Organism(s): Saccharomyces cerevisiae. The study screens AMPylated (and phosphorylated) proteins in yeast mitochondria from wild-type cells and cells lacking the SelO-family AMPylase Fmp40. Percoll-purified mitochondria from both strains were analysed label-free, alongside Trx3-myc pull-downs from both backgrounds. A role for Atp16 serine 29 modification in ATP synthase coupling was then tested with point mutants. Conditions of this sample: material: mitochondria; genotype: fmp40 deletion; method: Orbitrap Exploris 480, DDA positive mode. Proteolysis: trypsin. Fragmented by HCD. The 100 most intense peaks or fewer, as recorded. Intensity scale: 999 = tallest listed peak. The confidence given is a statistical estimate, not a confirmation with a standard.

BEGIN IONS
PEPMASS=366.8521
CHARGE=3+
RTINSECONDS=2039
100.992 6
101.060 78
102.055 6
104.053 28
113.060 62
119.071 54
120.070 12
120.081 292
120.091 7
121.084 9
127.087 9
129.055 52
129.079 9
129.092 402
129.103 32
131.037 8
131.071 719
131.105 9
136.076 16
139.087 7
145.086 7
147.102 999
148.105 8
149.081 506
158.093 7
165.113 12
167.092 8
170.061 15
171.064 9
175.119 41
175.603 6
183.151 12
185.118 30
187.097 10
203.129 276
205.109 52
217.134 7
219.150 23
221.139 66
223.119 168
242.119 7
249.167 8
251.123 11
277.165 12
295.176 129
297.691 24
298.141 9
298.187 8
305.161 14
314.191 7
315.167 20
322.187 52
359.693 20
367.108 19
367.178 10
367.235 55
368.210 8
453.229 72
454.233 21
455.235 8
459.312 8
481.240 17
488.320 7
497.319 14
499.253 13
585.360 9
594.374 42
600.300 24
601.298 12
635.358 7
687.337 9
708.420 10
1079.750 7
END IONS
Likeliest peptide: KEGPSFMFR (99%)
Modifications: none; Error: +1.5 ppm; Share of listed intensity explained: 24%; Bond coverage: 6 of 8; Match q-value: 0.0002; Observed mass: 1097.534 Da; Residues the ladder does not order: K1-G3
Fragment annotation: 102.06 [E immonium], 104.05 [M immonium], 120.08 [F immonium], 121.08 [F immonium isotope], 149.08 [b3-H2O++], 158.09 [y1-NH3], 175.12 [y1], 298.14 [b3-NH3], 305.16 [y2-NH3], 315.17 [b3], 322.19 [y2], 453.23 [y3], 454.23 [y3 isotope], 455.24 [y3 2nd isotope], 481.24 [b5-H2O], 499.25 [b5], 600.30 [y4], 601.30 [y4 isotope], 687.34 [y5]